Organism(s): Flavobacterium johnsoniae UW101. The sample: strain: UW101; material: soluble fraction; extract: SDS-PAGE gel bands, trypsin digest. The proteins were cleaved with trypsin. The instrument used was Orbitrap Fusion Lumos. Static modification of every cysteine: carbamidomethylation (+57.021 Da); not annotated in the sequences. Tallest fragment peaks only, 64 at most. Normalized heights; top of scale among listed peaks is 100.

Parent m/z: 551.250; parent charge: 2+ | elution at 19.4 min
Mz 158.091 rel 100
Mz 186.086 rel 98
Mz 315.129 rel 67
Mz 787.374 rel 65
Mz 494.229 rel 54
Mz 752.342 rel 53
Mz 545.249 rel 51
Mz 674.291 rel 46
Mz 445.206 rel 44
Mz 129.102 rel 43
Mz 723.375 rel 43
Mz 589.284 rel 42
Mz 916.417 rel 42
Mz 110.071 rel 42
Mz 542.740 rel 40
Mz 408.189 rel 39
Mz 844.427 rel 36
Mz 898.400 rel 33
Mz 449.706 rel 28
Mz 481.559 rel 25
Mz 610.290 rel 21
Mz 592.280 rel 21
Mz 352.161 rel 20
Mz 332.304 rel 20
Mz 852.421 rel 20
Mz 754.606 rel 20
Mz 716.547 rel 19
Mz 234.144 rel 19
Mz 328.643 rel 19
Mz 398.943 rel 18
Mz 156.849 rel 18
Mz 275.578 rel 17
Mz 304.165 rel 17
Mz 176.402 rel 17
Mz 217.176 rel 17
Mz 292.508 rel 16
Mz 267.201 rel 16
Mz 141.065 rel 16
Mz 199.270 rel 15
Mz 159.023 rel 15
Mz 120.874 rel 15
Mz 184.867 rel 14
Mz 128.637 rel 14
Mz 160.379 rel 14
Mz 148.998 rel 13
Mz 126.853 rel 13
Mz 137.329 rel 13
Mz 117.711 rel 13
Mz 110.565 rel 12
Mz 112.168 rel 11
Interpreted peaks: 408.189 = y3 +M(ox)NK | 545.249 = y4 +H | 674.291 = y5 +E | 787.374 = y6 +L | 916.417 = y7 +E | 494.229 = y8++ +A | 186.086 = b2 +NA | 315.129 = b3 +E | 129.102 = y1-H2O | 610.290 = y5-CH4SO | 328.643 = y5-H2O++ | 723.375 = y6-CH4SO | 852.421 = y7-CH4SO | 898.400 = y7-H2O | 449.706 = y7-H2O++ | 158.091 = a2 | 542.740 = p-NH3++ | 110.071 = immonium H
Rank 1: NAELEHM(ox)NK
Match confidence: secure
Competing matches: none close
Mods: oxidation on M7
Matched intensity: 57%
From protein: histidine kinase (Fjoh_4842, A5FAC0)
Organism: Flavobacterium johnsoniae
Precursor neutral mass: 1100.485 Da